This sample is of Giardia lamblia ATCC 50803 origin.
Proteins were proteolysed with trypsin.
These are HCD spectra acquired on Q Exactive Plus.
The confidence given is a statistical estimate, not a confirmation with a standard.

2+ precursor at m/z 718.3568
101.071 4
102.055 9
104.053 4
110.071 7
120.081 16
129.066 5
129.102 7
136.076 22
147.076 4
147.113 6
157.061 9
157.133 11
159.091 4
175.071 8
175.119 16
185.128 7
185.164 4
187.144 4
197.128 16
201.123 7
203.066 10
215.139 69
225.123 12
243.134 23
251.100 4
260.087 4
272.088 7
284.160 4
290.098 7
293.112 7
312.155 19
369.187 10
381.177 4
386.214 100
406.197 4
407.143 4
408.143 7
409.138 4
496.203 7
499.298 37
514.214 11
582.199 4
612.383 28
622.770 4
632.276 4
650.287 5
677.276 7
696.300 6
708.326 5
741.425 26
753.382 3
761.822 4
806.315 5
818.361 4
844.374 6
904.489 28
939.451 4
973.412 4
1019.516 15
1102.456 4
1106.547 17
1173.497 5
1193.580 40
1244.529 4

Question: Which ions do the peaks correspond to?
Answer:
a1	102.055
imm Y	136.076
int(SS-CO)	147.076
int(SS-H2O)	157.061
int(SS)	175.071
y1	175.119
int(LS)	201.123
int(SD)	203.066
a2	215.139
b2-H2O	225.123
b2	243.134
int(SSD-H2O)	272.088
int(SSD)	290.098
int(YE)	293.112
b3-H2O	312.155
y3-NH3	369.187
y3	386.214
int(YEL)	406.197
int(DYE)	408.143
y4	499.298
b5-H2O	514.214
y5	612.383
b6-H2O	677.276
y6	741.425
b7-H2O	806.315
y7	904.489
y8	1019.516
y9	1106.547
y10	1193.580

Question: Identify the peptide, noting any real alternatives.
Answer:
  ELSSDYELLPNR, probability 99%